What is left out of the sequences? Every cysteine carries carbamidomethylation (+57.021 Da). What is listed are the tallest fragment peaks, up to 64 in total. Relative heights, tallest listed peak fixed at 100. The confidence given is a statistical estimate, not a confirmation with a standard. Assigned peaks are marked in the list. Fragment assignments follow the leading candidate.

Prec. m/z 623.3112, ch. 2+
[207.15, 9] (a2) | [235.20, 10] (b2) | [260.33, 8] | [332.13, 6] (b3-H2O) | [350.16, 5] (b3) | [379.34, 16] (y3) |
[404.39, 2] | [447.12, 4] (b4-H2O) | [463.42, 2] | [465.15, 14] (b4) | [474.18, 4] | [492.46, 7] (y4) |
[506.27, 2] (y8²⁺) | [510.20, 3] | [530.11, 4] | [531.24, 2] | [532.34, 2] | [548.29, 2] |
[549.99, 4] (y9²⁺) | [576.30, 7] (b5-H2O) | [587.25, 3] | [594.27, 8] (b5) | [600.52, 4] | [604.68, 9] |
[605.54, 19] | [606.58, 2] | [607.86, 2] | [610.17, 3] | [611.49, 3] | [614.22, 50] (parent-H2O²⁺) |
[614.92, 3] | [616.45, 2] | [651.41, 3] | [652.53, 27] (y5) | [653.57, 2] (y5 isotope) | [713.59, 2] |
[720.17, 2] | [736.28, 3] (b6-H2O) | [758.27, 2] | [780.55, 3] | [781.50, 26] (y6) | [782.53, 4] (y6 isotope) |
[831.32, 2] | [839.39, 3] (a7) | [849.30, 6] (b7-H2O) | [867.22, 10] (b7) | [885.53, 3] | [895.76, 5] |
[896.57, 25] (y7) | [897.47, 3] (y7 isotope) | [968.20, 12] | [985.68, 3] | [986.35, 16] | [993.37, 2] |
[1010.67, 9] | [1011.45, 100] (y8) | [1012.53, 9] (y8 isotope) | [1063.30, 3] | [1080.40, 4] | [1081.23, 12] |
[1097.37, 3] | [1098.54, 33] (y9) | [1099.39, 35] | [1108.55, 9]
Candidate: FSDDECILIK[+6.0201] - 0.99
Elemental formula: C48[13C]6H86N12O19S; Calculated monoisotopic mass: 1244.6054 Da

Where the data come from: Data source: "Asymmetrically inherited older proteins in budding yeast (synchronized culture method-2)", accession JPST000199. organism=Saccharomyces cerevisiae. Sample conditions: run type: fraction series; material: daughter cells; time: one synchronized cell cycle from virgin G1 cells; fraction: 2. enzyme=trypsin. Measurements were performed with LTQ Orbitrap as the instrument. MS2 resolution: low (0.5 m/z tolerance).